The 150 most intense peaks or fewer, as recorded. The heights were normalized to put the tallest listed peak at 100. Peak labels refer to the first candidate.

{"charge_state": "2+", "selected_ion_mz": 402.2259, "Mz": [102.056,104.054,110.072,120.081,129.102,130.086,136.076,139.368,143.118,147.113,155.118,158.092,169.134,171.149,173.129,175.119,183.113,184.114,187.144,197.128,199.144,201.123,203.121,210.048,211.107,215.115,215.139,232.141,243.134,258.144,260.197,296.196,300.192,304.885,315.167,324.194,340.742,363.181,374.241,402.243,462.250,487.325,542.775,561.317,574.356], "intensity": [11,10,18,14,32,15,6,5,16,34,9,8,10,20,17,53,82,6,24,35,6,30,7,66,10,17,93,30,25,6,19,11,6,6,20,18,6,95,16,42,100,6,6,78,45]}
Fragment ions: 102.056: a1; 104.054: M immonium; 158.092: y1-NH3; 171.149: int. VV-CO; 175.119: y1; 199.144: int. VV; 215.115: y2-NH3; 215.139: a2; 232.141: y2; 243.134: b2; 324.194: b3-H2O; 363.181: y3; 462.250: y4; 561.317: y5
Peptide: ELVVMGR [98%]
Mods: none | Monoisotopic mass: 802.4371 Da | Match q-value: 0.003 | Protein: Transcription antiterminator LicT (licT, P39805) | Protein's organism: Bacillus subtilis | Measured neutral mass: 802.437 Da

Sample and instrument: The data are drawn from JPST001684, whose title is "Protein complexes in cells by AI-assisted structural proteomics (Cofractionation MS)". The sample under study is from Bacillus subtilis subsp. subtilis str. 168. Enzymatic digestion was performed using trypsin. Instrument: Q Exactive.